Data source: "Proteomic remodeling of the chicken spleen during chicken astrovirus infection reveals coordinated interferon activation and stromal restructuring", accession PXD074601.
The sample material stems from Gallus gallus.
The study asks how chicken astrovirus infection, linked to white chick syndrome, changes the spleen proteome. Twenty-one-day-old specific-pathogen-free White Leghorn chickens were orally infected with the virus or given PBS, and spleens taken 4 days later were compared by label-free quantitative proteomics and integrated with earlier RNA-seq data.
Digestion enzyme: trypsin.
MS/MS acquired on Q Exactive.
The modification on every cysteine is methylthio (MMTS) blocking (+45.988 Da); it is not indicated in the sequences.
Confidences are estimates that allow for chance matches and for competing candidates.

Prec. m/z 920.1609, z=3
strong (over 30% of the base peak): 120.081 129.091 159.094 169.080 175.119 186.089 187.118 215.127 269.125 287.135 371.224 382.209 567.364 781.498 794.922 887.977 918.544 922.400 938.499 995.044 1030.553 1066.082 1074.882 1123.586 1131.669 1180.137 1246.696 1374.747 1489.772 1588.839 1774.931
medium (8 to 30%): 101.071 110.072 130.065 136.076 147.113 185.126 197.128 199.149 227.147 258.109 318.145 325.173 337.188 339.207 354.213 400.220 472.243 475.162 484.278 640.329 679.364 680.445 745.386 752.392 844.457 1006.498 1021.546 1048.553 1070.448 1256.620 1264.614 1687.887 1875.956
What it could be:
1. GQTIIDAALTSVVDQDGGVHTLPVPVR (0.99)
Monoisotopic mass: 2757.4661 Da
Intensity explained: 70%
Backbone bonds with an ion: 20 of 26
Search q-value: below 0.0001
Protein match: Nucleoporin 210 (NUP210, A0A8V1A6M1)
Location: 413-439
Measured neutral mass: 2757.461 Da
Annotation: immonium Q at 101.071; immonium H at 110.072; y1 at 175.119; b2 at 186.089; internal PV at 197.128; y4-NH3++ at 227.147; internal DAA at 258.109; b3-H2O at 269.125; b3 at 287.135; y3-NH3 at 354.213; b4-H2O at 382.209; b4 at 400.220; y5 at 567.364; y13-NH3++ at 679.364; y6 at 680.445; y14++ at 745.386; b8-H2O at 752.392; y7 at 781.498; y15++ at 794.922; y16++ at 844.457; y17++ at 887.977; y8 at 918.544; y18++ at 938.499; y19++ at 995.044; y20-H2O++ at 1021.546; y20++ at 1030.553; y21++ at 1066.082; y22++ at 1123.586; y11 at 1131.669; y23++ at 1180.137; y12 at 1246.696; y13 at 1374.747; y14 at 1489.772; y15 at 1588.839; y16 at 1687.887; y17 at 1774.931; y18 at 1875.956